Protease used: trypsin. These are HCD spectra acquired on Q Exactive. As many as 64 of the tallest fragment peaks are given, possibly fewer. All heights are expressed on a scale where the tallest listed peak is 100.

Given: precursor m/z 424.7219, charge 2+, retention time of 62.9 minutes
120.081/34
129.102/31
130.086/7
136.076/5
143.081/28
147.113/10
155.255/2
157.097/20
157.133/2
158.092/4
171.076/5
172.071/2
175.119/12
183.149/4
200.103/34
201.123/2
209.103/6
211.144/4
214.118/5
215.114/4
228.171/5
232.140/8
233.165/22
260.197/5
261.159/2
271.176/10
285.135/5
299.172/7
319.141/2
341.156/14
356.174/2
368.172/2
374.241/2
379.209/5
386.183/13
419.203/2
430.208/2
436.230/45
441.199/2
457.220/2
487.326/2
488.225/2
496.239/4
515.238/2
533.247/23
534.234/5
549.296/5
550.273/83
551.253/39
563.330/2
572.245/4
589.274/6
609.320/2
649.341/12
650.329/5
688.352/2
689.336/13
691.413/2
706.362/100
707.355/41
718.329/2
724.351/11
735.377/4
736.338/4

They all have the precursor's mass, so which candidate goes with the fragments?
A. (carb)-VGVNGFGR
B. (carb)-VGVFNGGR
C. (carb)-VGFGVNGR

Candidate A.

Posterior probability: 90%
Ions assigned: immonium F 120.08, internal GV-CO 129.10, b1 143.08, internal GV 157.10, y1-NH3 158.09, internal NG 172.07, y1 175.12, b2 200.10, internal VN 214.12, y2-NH3 215.11, y2 232.14, a3 271.18, b3 299.17, internal NGF 319.14, y3 379.21, y4-NH3 419.20, y4 436.23, y5-NH3 533.25, y5 550.27, y6 649.34, y7-NH3 689.34, y7 706.36